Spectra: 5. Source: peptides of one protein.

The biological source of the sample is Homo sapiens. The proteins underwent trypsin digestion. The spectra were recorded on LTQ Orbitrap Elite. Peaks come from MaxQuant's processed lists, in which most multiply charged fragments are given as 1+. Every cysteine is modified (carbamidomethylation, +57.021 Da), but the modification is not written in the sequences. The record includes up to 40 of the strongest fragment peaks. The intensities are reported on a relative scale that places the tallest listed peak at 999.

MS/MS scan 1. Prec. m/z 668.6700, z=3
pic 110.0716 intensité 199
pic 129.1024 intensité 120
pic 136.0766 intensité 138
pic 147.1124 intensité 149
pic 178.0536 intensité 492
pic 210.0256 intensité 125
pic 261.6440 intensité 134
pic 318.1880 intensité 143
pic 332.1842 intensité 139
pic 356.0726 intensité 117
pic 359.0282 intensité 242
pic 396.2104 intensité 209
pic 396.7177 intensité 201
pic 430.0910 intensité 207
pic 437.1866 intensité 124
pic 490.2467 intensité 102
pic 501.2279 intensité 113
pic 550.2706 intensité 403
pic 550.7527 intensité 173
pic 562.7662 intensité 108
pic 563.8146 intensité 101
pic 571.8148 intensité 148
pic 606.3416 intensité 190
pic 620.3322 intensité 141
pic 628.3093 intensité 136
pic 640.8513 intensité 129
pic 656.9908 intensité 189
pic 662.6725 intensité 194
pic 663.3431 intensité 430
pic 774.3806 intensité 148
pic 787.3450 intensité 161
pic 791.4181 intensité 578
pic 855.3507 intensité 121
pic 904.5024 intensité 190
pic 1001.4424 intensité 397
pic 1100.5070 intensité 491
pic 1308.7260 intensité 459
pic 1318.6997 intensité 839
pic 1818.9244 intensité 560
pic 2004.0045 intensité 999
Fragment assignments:
ion	m/z
y1 +K	147.1124
y4 +DVE	490.2467
y6 +CH	787.3450
y8 +DV	1001.4424
y8++	501.2279
y9 +V	1100.5070
y9++	550.7527
y15	1818.9244
b4	437.1866
b5 +I	550.2706
b6++ +L	332.1842
b7 +Q	791.4181
b7++	396.2104
b8 +I	904.5024
y1-H2O	129.1024
b7-NH3	774.3806
precursor-H2O+++	662.6725
precursor	2004.0045
immonium H	110.0716
Interpretation: ANHNILQIVDVCHDVEK
Confidence: 0.99
Could also be: none close

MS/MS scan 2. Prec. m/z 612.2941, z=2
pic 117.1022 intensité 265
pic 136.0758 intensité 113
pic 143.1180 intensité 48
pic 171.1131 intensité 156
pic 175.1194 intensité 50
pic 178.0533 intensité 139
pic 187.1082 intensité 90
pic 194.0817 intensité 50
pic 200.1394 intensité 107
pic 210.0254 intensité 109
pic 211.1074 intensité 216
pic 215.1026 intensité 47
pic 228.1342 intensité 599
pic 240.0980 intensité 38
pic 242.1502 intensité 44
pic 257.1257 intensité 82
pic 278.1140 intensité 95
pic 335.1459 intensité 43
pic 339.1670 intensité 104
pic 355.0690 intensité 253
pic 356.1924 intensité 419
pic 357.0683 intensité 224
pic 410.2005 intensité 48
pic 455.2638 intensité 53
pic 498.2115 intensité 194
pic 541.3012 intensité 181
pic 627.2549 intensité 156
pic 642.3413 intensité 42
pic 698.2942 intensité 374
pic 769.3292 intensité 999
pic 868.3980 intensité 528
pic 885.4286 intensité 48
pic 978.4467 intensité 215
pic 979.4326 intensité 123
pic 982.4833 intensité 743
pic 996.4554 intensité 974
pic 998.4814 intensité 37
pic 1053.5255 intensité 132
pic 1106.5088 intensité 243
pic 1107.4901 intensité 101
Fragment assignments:
ion	m/z
y1 +R	175.1194
y2 +C	335.1459
y3 +Y	498.2115
y4 +E	627.2549
y5 +A	698.2942
y6 +A	769.3292
y7 +V	868.3980
y8 +Q	996.4554
b2 +VQ	228.1342
b3 +Q	356.1924
b4 +V	455.2638
y8-H2O	978.4467
y8-NH3	979.4326
y9-H2O	1106.5088
y9-NH3	1107.4901
b2-NH3	211.1074
b3-NH3	339.1670
a2	200.1394
VA-CO internal	143.1180
VA internal	171.1131
VAA internal	242.1502
QQ internal	257.1257
immonium Y	136.0758
Interpretation: VQQVAAEYCR
Confidence: 0.99
Could also be: none close

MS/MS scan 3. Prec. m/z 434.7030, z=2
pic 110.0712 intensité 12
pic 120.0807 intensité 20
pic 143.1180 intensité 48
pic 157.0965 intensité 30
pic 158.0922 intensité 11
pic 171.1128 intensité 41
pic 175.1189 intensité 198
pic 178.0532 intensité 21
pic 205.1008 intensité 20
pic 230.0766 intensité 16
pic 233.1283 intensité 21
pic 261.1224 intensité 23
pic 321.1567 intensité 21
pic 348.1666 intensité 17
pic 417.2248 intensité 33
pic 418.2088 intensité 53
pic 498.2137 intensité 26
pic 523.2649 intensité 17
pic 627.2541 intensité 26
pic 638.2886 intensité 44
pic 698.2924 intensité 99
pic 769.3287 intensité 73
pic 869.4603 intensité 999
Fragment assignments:
ion	m/z
y1 +R	175.1189
y3 +YC	498.2137
y4 +E	627.2541
y5 +A	698.2924
y6 +A	769.3287
b2 +VA	171.1128
y1-NH3	158.0922
a2	143.1180
Interpretation: VAAEYCR
Confidence: 0.99
Could also be: none close

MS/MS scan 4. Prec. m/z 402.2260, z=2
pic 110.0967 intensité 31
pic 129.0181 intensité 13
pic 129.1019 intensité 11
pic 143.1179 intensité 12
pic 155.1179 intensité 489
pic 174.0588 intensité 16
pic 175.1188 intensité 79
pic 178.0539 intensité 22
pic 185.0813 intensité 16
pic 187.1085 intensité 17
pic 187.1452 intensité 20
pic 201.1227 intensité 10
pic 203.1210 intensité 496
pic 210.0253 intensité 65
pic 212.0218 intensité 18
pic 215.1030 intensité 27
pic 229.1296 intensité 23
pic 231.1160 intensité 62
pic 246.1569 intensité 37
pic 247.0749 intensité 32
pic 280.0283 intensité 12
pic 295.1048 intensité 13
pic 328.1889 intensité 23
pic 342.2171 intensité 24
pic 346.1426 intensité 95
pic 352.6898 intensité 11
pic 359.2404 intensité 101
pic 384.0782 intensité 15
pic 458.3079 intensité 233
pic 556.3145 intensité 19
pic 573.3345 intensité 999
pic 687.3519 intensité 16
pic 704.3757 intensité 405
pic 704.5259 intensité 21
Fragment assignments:
ion	m/z
y1 +R	175.1188
y2 +A	246.1569
y3 +I	359.2404
y4 +V	458.3079
y5 +D	573.3345
y6 +M	704.3757
y6++	352.6898
b2 +VM	231.1160
b3 +D	346.1426
y2-NH3	229.1296
y3-NH3	342.2171
y6-NH3	687.3519
a2	203.1210
DV-CO internal	187.1085
DV internal	215.1030
MD internal	247.0749
DVI internal	328.1889
Interpretation: VMDVIAR
Confidence: 0.99
Could also be: none close

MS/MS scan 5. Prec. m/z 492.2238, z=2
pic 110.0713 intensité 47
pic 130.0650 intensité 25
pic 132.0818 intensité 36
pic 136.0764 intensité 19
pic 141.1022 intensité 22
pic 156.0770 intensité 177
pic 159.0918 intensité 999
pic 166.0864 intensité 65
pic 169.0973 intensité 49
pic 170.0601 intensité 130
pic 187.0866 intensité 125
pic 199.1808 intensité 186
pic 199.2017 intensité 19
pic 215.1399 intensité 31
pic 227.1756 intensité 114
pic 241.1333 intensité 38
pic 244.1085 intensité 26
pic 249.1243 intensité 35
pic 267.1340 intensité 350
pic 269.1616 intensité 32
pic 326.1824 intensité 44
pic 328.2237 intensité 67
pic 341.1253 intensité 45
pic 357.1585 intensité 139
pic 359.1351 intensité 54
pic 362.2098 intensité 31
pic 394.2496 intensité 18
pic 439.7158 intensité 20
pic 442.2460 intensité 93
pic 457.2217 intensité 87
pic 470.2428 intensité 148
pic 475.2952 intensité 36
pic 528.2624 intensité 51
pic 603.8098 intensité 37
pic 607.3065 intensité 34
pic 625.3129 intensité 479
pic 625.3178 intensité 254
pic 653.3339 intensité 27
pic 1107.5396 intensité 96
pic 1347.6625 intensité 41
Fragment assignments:
ion	m/z
y1 +H	156.0770
y2 +I	269.1616
y3 +G	326.1824
y4 +M	457.2217
y5 +A	528.2624
y6 +P	625.3129
b3 +DGW	359.1351
b3-H2O	341.1253
PA-CO internal	141.1022
PA internal	169.0973
GW internal	244.1085
PAMG internal	357.1585
PAMGI internal	470.2428
immonium H	110.0713
immonium W	159.0918
Interpretation: DGWPAMGIH
Confidence: 0.99
Could also be: none close

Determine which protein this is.
Probable ATP-dependent RNA helicase DDX5 (DDX5, P17844).

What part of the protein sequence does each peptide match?
VMDVIAR (105-111), VQQVAAEYCR (183-192), VAAEYCR (186-192), ANHNILQIVDVCHDVEK (309-325), DGWPAMGIH (364-372).

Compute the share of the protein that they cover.
43 of 614 residues, which is 7%.